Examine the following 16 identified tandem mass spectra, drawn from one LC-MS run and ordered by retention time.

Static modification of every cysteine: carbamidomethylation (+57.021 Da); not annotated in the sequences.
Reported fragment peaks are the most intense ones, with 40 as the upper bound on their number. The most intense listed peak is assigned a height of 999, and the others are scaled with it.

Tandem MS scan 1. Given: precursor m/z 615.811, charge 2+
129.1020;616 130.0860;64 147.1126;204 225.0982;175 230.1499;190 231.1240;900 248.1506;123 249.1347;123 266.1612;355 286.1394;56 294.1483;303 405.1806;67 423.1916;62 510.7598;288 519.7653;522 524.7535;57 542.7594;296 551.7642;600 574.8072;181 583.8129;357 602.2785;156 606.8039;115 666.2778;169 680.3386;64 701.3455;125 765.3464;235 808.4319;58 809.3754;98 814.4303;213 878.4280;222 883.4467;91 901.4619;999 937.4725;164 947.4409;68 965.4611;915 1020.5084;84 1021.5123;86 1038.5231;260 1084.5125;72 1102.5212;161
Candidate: KHSLVNEEM(+15.99)K
Assignment confidence: 99%
Monoisotopic mass: 1229.6074 Da
Source protein: Citrate synthase (Fjoh_0367, A5FN11)
Protein positions: 109-118
Measured neutral mass: 1229.607 Da
Ions assigned: y8-CH4SO (901.4619), y8 (965.4611), y1-H2O (129.1020), y9++ (551.7642), y9-CH4SO++ (519.7653), parent-CH4SO++ (583.8129), b2 (266.1612), y2 (294.1483), b9++ (542.7594), y9-CH4SO (1038.5231), y6 (765.3464), y7 (878.4280), y7-CH4SO (814.4303), y1 (147.1126), y2-CH4SO (230.1499), internal HS (225.0982), y5 (666.2778), b8 (937.4725), y9 (1102.5212), y5-CH4SO (602.2785), y6-CH4SO (701.3455), b2-H2O (248.1506), b2-NH3 (249.1347), parent-H2O++ (606.8039), b9-CH4SO isotope (1021.5123), b9-CH4SO (1020.5084), b9 (1084.5125), y3-H2O (405.1806), y1-NH3 (130.0860), y3 (423.1916), b7 (808.4319)

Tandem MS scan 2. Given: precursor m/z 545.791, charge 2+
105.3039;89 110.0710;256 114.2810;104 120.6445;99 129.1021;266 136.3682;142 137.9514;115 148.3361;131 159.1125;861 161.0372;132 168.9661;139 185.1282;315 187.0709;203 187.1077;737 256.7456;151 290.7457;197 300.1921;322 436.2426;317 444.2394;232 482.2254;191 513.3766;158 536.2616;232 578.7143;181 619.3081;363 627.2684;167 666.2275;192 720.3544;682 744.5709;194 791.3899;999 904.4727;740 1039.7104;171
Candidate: SVIATTDAQGK
Assignment confidence: 90%
Monoisotopic mass: 1089.5666 Da
Source protein: Chitinase ChiA (chiA, A5FB63)
Protein positions: 759-769
Measured neutral mass: 1089.567 Da
Ions assigned: y8 (791.3899), a2 (159.1125), y9 (904.4727), b2 (187.1077), y7 (720.3544), y6 (619.3081), b3 (300.1921), internal IA (185.1282), y1-H2O (129.1021), internal DA (187.0709)

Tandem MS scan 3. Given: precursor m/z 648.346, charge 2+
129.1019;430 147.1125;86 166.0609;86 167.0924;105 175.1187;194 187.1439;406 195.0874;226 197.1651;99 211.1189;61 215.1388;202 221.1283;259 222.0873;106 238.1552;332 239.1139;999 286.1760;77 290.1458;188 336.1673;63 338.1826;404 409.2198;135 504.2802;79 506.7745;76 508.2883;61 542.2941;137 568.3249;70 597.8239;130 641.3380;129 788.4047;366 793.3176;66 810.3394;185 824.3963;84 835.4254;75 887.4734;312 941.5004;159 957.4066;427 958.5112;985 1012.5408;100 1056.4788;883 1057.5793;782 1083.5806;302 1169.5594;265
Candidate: THVAVFHLSER
Assignment confidence: 99%
Monoisotopic mass: 1294.6782 Da
Source protein: Uncharacterized protein (Fjoh_0601, A5FMD1)
Protein positions: 713-723
Measured neutral mass: 1294.677 Da
Ions assigned: b2 (239.1139), y8 (958.5112), y9 (1057.5793), b3 (338.1826), y6 (788.4047), y7 (887.4734), y1 (175.1187), b4 (409.2198), y10++ (597.8239), y5 (641.3380), y4 (504.2802), a2 (211.1189), b5 (508.2883)
Apparently also in the isolation window: KIVFNQYDDR, 2+, precursor 649.33. Ions: y2 (290.1458), y6 (810.3394), y7 (957.4066), y8 (1056.4788), y9 (1169.5594)

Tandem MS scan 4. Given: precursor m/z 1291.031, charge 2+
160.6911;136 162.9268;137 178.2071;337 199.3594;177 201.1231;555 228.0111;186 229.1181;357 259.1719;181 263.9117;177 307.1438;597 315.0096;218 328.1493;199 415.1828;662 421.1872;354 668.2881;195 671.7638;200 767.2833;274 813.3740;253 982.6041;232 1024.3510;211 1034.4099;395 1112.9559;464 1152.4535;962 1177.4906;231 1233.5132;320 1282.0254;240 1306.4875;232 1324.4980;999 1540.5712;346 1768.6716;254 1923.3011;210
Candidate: DIEGVGNQLDTDGDGRGDACDNCK
Assignment confidence: 90%
Monoisotopic mass: 2580.0453 Da
Source protein: YD repeat protein (Fjoh_0606, A5FMC0)
Protein positions: 3186-3209
Measured neutral mass: 2580.047 Da
Ions assigned: y12 (1324.4980), y10 (1152.4535), b4 (415.1828), y2 (307.1438), a2 (201.1231), y19++ (1034.4099), b2 (229.1181), y3 (421.1872), y14 (1540.5712), y23++ (1233.5132), y6 (767.2833), y16 (1768.6716), b8 (813.3740), parent-H2O++ (1282.0254), y12-H2O (1306.4875), b7-NH3 (668.2881)

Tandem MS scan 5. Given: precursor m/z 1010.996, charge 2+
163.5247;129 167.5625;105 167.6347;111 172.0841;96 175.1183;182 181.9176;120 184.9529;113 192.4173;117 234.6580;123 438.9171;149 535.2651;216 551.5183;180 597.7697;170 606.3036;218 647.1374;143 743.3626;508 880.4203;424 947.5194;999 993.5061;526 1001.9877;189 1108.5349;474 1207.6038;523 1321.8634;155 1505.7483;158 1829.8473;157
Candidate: ALTGNDEIVDIHHAGTAMR
Assignment confidence: 90%
Monoisotopic mass: 2019.9796 Da
Source protein: 3-phosphoshikimate 1-carboxyvinyltransferase (aroA, A5FMM6)
Protein positions: 57-75
Measured neutral mass: 2019.977 Da
Ions assigned: y9 (993.5061), y11 (1207.6038), y7 (743.3626), y10 (1108.5349), y8 (880.4203), y6 (606.3036), y5 (535.2651), parent-H2O++ (1001.9877), y1 (175.1183), b18-NH3 (1829.8473)

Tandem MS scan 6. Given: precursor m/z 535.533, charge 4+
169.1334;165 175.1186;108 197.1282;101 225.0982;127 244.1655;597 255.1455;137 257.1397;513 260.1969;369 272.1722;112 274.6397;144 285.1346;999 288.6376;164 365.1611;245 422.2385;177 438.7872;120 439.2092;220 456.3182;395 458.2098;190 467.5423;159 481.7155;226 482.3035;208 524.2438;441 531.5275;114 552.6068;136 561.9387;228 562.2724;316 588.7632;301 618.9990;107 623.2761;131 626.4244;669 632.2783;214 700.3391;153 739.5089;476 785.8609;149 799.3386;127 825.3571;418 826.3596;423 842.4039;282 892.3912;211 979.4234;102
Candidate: HFPGHGNTNVDSHLGLPVLK
Assignment confidence: 99%
Monoisotopic mass: 2138.1021 Da
Source protein: beta-N-acetylhexosaminidase (Fjoh_2118, A5FI29)
Protein positions: 194-213
Measured neutral mass: 2138.103 Da
Ions assigned: b2 (285.1346), y6 (626.4244), a2 (257.1397), y7 (739.5089), b15+++ (524.2438), y4 (456.3182), y2 (260.1969), b16+++ isotope (562.2724), b11++ (588.7632), b16++ (842.4039), b7-H2O++ (365.1611), b16+++ (561.9387), b9++ (481.7155), b4 (439.2092), b12++ (632.2783), y9++ (482.3035), internal PV-CO (169.1334), b5++ (288.6376), b13+++ (467.5423), b15++ (785.8609), b12-H2O++ (623.2761), internal SH (225.0982), y8++ (438.7872), y18+++ (618.9990), internal PV (197.1282)

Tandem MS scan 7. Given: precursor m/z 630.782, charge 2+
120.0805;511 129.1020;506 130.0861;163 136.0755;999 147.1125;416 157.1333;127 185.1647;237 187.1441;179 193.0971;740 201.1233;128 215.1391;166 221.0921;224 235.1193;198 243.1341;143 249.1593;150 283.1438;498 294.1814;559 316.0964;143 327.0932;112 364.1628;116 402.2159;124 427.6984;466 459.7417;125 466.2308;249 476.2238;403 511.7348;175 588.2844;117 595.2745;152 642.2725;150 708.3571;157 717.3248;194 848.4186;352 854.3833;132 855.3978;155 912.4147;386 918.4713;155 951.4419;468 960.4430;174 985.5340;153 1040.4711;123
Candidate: GYQGM(+15.99)IEGDFK
Assignment confidence: 99%
Monoisotopic mass: 1259.5492 Da
Source protein: ATP-dependent 6-phosphofructokinase (pfkA, A5FB25)
Protein positions: 44-54
Measured neutral mass: 1259.549 Da
Ions assigned: imm Y (136.0755), a2 (193.0971), y2 (294.1814), imm F (120.0805), y1-H2O (129.1020), y1 (147.1125), y8 (912.4147), y8-CH4SO (848.4186), y4 (466.2308), b2 (221.0921), y9-H2O++ (511.7348), internal IE-CO (215.1391), y1-NH3 (130.0861), y6 (708.3571), y7 (855.3978), y5 (595.2745), internal IE (243.1341), y9 (1040.4711)

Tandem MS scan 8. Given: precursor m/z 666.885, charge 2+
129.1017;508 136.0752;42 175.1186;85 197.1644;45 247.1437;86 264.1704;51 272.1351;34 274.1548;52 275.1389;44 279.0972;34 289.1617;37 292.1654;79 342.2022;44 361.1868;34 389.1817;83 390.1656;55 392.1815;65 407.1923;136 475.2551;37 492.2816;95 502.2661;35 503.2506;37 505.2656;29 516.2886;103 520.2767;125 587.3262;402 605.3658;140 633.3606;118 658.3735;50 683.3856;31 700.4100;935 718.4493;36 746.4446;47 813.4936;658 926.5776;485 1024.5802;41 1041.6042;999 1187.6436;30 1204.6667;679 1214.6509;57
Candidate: KYDLIIANINR
Assignment confidence: 99%
Monoisotopic mass: 1331.7561 Da
Source protein: Ribosomal protein L11 methyltransferase (prmA, A5FE47)
Protein positions: 223-233
Measured neutral mass: 1331.755 Da
Ions assigned: y9 (1041.6042), y6 (700.4100), y10 (1204.6667), y7 (813.4936), y8 (926.5776), y5 (587.3262), a5 (605.3658), b3 (407.1923), b4 (520.2767), b5 (633.3606), y4 (516.2886), a4 (492.2816), y1 (175.1186), b3-H2O (389.1817), b2 (292.1654), internal YDL (392.1815), b3-NH3 (390.1656), b2-H2O (274.1548), a2 (264.1704), parent-NH3++ (658.3735), b6 (746.4446), b2-NH3 (275.1389), internal DLI (342.2022), imm Y (136.0752), y9-NH3 (1024.5802), y2 (289.1617), b4-NH3 (503.2506), a6 (718.4493), b4-H2O (502.2661), internal YD (279.0972), y2-NH3 (272.1351), y6-NH3 (683.3856), y10-NH3 (1187.6436), internal YDLI (505.2656)

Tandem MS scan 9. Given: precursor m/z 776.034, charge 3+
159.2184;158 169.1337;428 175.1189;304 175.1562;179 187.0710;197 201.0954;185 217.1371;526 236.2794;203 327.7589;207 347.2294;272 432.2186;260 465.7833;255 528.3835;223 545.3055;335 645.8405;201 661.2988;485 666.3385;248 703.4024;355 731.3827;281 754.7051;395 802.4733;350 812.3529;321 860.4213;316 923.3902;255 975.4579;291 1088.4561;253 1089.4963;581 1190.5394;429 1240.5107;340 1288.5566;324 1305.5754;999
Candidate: M(+15.99)RLEDFDNDEDKVIQDSLK
Assignment confidence: 90%
Monoisotopic mass: 2325.0795 Da
Source protein: Cytokinin riboside 5'-monophosphate phosphoribohydrolase (Fjoh_4510, A5FBB5)
Protein positions: 1-19
Measured neutral mass: 2325.080 Da
Ions assigned: b5 (661.2988), parent-CH4SO+++ (754.7051), y6 (703.4024), y7 (802.4733), b13++ (812.3529), y3 (347.2294), b7 (923.3902), y8++ (465.7833)
Apparently also in the isolation window: IMDTNDEWIQER, 2+, precursor 775.35. Ions: y1 (175.1189), y3 (432.2186), y4 (545.3055), y5 (731.3827), y7 (975.4579), y8 (1089.4963), y9 (1190.5394), y10 (1305.5754)

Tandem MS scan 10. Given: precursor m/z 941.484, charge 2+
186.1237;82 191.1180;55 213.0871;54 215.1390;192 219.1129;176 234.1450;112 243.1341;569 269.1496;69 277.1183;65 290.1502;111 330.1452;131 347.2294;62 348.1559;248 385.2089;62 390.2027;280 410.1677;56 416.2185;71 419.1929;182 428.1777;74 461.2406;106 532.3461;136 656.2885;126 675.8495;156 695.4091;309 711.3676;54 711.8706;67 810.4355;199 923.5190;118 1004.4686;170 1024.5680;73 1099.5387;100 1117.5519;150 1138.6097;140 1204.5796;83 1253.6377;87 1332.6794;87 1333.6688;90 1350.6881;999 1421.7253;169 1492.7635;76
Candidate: IEFAAPDNTIDYGKISK
Assignment confidence: 99%
Monoisotopic mass: 1880.9520 Da
Source protein: DUF1573 domain-containing protein (Fjoh_2277, A5FHL9)
Protein positions: 37-53
Measured neutral mass: 1880.953 Da
Ions assigned: y12 (1350.6881), b2 (243.1341), y6 (695.4091), b3 (390.2027), internal EFA (348.1559), y7 (810.4355), a2 (215.1390), internal EFAA (419.1929), internal FA (219.1129), y13 (1421.7253), y12++ (675.8495), y10 (1138.6097), y5 (532.3461), internal EFA-H2O (330.1452), internal PDNTID (656.2885), y8 (923.5190), y2 (234.1450), internal FAA (290.1502), b4 (461.2406), y12-NH3 (1333.6688), y12-H2O (1332.6794), y11 (1253.6377), internal GK (186.1237), y14 (1492.7635), internal PDNT (428.1777), y9 (1024.5680), y13++ isotope (711.8706), internal EF (277.1183), y3 (347.2294), internal FA-CO (191.1180), internal PD (213.0871), y13++ (711.3676)

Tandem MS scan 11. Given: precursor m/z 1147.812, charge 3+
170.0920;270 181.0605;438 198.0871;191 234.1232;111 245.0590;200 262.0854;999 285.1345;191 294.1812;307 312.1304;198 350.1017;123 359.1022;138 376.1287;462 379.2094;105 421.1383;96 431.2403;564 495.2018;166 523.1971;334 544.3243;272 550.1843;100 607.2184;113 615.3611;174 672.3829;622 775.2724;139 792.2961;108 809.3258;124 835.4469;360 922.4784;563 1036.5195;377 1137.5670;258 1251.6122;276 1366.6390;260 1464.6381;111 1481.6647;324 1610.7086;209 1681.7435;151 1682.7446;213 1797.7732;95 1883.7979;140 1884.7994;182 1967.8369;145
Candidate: NM(+15.99)NFTNANNSSTVM(+15.99)SDAEDDNTNSYGALHFK
Assignment confidence: 99%
Monoisotopic mass: 3440.4157 Da
Source protein: Conserved repeat domain protein (Fjoh_2687, A5FGF2)
Protein positions: 422-452
Measured neutral mass: 3440.414 Da
Ions assigned: b2 (262.0854), y6 (672.3829), y3 (431.2403), y8 (922.4784), b3 (376.1287), y9 (1036.5195), y7 (835.4469), b4 (523.1971), y13 (1481.6647), y2 (294.1812), y11 (1251.6122), y4 (544.3243), y12 (1366.6390), y10 (1137.5670), y15 isotope (1682.7446), y14 (1610.7086), b2-NH3 (245.0590), b3-CH4SO (312.1304), internal HF (285.1345), b2-CH4SO (198.0871), y17 isotope (1884.7994), y5 (615.3611), a4 (495.2018), y15 (1681.7435), y17 (1883.7979), b3-NH3 (359.1022), b7 (809.3258), internal M(+15.99)SD (350.1017), b5-NH3 (607.2184), y13-NH3 (1464.6381), b7-NH3 (792.2961), internal GALH (379.2094), internal M(+15.99)SDA (421.1383)

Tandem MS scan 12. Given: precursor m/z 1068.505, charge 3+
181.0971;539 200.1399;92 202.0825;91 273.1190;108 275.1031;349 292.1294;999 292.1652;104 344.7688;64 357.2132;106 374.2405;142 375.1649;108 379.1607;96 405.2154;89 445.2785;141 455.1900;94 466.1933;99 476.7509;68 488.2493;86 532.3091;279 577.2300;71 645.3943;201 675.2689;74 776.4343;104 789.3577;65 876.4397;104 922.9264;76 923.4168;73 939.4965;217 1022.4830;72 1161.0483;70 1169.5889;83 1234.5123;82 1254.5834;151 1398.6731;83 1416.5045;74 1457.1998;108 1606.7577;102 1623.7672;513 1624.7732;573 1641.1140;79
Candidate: YQSGFITSNYQYKPENNTEYMLSANIK
Assignment confidence: 90%
Monoisotopic mass: 3202.4917 Da
Source protein: Candidate beta-glycosidase Glycoside hydrolase family 16 (Fjoh_3867, A5FD36)
Protein positions: 107-133
Measured neutral mass: 3202.493 Da
Ions assigned: b2 (292.1294), y14 isotope (1624.7732), y14 (1623.7672), b2-NH3 (275.1031), y5 (532.3091), y8 (939.4965), y6 (645.3943), y21++ (1254.5834), y3 (374.2405), y4 (445.2785), internal QSG (273.1190), y3-NH3 (357.2132), y7 (776.4343), internal YK (292.1652), y15++ (876.4397), internal TSNY (466.1933), b3 (379.1607), internal YQY (455.1900), internal SN (202.0825), internal SGFI (405.2154), y10 (1169.5889)

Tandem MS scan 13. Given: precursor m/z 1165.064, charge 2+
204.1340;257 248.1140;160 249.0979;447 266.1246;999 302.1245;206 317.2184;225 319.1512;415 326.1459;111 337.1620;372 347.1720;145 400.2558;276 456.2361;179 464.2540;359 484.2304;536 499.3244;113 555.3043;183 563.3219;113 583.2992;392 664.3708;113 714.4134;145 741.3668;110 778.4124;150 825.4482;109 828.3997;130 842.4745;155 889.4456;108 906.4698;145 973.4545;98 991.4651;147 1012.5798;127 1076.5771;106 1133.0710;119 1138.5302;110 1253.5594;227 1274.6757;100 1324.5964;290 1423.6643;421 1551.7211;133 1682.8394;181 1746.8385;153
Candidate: HQAFVGTSYFDAVQNTVM(+15.99)LGK
Assignment confidence: 99%
Monoisotopic mass: 2328.1209 Da
Source protein: Isocitrate lyase (Fjoh_1739, A5FJ46)
Protein positions: 391-411
Measured neutral mass: 2328.113 Da
Ions assigned: b2 (266.1246), b4 (484.2304), b2-NH3 (249.0979), b13 (1423.6643), b3-H2O (319.1512), b5 (583.2992), b3 (337.1620), y4 (464.2540), b12 (1324.5964), y4-CH4SO (400.2558), y2 (204.1340), b11 (1253.5594), y3 (317.2184), a5 (555.3043), y16-CH4SO (1682.8394), a4 (456.2361), b2-H2O (248.1140), y8-CH4SO (842.4745), y16 (1746.8385), y7 (778.4124), b9 (991.4651), y8 (906.4698), y7-CH4SO (714.4134), internal QAF (347.1720), b14 (1551.7211), b8 (828.3997), y10-CH4SO (1012.5798), parent-CH4SO++ (1133.0710), y5-CH4SO (499.3244), y5 (563.3219), y6 (664.3708), b10 (1138.5302), b7 (741.3668), y8-NH3 (889.4456), y10 (1076.5771), y12-CH4SO (1274.6757), b9-H2O (973.4545)

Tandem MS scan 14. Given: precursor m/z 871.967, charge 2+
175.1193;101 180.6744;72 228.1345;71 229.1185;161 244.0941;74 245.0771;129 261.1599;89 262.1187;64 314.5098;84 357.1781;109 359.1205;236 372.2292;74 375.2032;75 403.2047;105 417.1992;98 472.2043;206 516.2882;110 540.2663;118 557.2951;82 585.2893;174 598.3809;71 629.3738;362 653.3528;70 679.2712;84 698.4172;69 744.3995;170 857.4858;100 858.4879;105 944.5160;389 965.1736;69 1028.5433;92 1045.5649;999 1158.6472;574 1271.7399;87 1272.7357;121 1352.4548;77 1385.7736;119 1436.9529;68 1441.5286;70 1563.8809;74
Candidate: LDENLITSLDLLNNR
Assignment confidence: 99%
Monoisotopic mass: 1741.9210 Da
Source protein: Secretion system C-terminal sorting domain-containing protein (Fjoh_1188, A5FKP5)
Protein positions: 416-430
Measured neutral mass: 1741.919 Da
Ions assigned: y9 (1045.5649), y10 (1158.6472), y8 (944.5160), y5 (629.3738), internal DEN (359.1205), b4 (472.2043), b5 (585.2893), y6 (744.3995), b2 (229.1185), internal DE (245.0771), y11 isotope (1272.7357), y12 (1385.7736), y4 (516.2882), internal ENL (357.1781), y3 (403.2047), y7 isotope (858.4879), y1 (175.1193), y7 (857.4858), internal TSLD (417.1992), y9-NH3 (1028.5433), y11 (1271.7399), a5 (557.2951), internal EN (244.0941), internal NL (228.1345)

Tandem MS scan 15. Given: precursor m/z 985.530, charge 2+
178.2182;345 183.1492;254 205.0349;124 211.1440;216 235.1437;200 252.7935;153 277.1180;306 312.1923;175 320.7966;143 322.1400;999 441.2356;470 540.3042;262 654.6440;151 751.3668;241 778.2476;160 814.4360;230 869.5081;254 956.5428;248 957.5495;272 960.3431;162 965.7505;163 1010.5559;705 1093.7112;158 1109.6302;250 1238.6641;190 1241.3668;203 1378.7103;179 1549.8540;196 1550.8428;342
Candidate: SAYVPLTEVPVVYEYIK
Assignment confidence: 90%
Monoisotopic mass: 1969.0448 Da
Source protein: VWFA domain-containing protein (Fjoh_2058, A5FI82)
Protein positions: 1566-1582
Measured neutral mass: 1969.045 Da
Ions assigned: b3 (322.1400), y8 (1010.5559), internal PLTE (441.2356), internal PLTEV (540.3042), y9 (1109.6302), internal PVVYEY (751.3668), y6 (814.4360), y13 (1549.8540), y10 (1238.6641), internal PLT (312.1923)

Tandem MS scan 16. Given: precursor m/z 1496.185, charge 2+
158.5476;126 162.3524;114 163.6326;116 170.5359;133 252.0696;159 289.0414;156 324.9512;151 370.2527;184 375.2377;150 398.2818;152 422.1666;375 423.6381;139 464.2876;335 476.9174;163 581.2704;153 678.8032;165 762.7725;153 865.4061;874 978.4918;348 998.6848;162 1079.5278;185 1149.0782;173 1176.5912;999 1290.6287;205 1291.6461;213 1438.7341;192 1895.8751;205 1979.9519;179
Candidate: NSYGIFESAGAAAAEDFNPTLGDNDFGIK
Assignment confidence: 90%
Monoisotopic mass: 2990.3570 Da
Source protein: Electron transfer flavoprotein, alpha subunit (Fjoh_1473, A5FJW0)
Protein positions: 155-183
Measured neutral mass: 2990.355 Da
Ions assigned: y11 (1176.5912), y8 (865.4061), b4 (422.1666), y9 (978.4918), y4 (464.2876), y12 (1290.6287), y10 (1079.5278)

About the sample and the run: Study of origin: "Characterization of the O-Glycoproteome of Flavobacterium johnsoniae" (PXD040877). This one is from Flavobacterium johnsoniae UW101. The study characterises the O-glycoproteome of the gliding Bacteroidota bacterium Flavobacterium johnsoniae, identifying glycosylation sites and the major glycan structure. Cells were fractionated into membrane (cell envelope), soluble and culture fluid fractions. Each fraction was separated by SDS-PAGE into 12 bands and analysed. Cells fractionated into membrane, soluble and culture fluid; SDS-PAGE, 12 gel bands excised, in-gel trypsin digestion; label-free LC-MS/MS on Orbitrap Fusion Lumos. The protease used was trypsin. The measurements were made on Orbitrap Fusion Lumos.